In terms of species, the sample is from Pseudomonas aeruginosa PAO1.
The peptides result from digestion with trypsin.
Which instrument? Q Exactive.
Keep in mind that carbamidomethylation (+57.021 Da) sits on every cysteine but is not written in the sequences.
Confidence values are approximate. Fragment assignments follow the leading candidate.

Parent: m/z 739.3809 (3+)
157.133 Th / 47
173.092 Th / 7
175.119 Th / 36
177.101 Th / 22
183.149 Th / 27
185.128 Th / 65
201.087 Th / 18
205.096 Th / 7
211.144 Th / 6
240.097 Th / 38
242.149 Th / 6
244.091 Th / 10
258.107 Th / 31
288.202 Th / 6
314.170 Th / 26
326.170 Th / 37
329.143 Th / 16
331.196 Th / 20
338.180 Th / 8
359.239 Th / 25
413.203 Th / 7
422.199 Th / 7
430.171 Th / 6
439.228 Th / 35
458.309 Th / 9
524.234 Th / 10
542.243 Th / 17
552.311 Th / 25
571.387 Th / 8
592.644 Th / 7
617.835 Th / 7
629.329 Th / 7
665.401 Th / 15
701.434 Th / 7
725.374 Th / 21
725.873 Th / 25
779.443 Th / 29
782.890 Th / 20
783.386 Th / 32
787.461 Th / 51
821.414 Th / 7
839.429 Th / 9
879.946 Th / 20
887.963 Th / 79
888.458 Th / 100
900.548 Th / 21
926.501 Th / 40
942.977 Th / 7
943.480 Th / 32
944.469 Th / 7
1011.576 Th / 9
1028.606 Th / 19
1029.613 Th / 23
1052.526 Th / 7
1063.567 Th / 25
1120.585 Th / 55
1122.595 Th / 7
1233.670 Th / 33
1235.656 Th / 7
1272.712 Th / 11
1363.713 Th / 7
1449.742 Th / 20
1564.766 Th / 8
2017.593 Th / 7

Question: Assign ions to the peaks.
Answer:
y1 +R: 175.119
y2 +Y: 338.180
y3 +T: 439.228
y4 +I: 552.311
y5 +L: 665.401
y6 +N: 779.443
y7 +F: 926.501
y8 +H: 1063.567
y9 +G: 1120.585
y10 +L: 1233.670
y12 +SE: 1449.742
y12(2+): 725.374
y13 +D: 1564.766
y13(2+): 782.890
y14(2+) +L: 839.429
y15(2+) +P: 887.963
b2 +IA: 185.128
b3 +E: 314.170
y3-NH3: 422.199
y16-H2O(2+): 942.977
y16-NH3(2+): 943.480
a2: 157.133
int. AE-CO: 173.092
int. PL-CO: 183.149
int. AE: 201.087
int. PL: 211.144
int. EQ-H2O: 240.097
int. EQ: 258.107
int. PLD: 326.170
int. AEQ: 329.143
int. PLDS: 413.203
int. PLDSE: 542.243
y12(2+) isotope: 725.873
y13(2+) isotope: 783.386
y15(2+) isotope: 888.458

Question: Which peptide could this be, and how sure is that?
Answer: IAEQPLDSELGHFNLITYR (near certain)